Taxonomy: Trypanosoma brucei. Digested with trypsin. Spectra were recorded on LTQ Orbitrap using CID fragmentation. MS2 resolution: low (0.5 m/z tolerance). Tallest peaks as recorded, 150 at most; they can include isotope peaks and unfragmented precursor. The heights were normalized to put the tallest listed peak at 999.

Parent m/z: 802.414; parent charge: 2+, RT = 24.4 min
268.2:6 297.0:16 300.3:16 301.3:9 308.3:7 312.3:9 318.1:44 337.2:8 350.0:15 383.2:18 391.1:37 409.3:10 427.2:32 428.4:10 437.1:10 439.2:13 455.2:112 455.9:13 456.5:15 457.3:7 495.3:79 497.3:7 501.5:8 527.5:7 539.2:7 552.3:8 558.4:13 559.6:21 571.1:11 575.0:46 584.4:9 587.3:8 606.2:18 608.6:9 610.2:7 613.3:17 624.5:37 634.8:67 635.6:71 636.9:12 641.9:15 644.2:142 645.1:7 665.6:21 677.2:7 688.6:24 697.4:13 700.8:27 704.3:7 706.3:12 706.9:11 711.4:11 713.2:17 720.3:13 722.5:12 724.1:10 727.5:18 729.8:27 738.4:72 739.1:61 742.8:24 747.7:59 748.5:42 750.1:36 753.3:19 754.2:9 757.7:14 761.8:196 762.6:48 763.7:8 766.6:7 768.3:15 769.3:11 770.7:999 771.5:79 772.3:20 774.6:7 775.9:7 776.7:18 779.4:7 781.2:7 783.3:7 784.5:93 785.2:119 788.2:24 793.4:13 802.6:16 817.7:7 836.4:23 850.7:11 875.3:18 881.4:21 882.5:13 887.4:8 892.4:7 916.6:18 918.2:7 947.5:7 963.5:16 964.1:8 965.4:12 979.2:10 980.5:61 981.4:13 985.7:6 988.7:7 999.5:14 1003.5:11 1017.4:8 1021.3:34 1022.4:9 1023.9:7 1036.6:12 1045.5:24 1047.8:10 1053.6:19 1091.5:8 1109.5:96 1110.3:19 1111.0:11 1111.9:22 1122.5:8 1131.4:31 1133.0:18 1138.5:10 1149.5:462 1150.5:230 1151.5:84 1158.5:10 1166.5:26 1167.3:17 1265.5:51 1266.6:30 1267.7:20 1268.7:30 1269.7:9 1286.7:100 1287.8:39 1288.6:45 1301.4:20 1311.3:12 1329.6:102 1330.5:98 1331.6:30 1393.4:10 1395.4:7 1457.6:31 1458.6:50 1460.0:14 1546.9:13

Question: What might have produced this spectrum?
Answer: M(ox)GLHPSEIVEGYKK, 99%

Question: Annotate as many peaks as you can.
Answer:
y10	1149.5
y10 isotope	1150.5
y11++	644.2
b4	455.2
b12	1329.6
y11	1286.7
b12 isotope	1330.5
b10	1109.5
y4	495.3
b9	980.5
b3	318.1
y11 isotope	1287.8
y5	624.5
a4	427.2
b13	1457.6
y11-H2O	1268.7
b11	1166.5
y7	836.4
b8	881.4
b10 isotope	1110.3
b8 isotope	882.5
b9 isotope	981.4
y11-H2O isotope	1269.7

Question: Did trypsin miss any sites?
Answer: The enzyme failed to cut after K13, giving a count of 1.

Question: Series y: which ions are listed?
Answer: y4, y5, y7, y10 and y11.

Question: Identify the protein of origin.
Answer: CCT-theta (Tb10.6k15.2330, Q38AE5), residues 115 to 128.

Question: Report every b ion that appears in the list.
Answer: b3, b4, b8, b9, b10, b11, b12 and b13.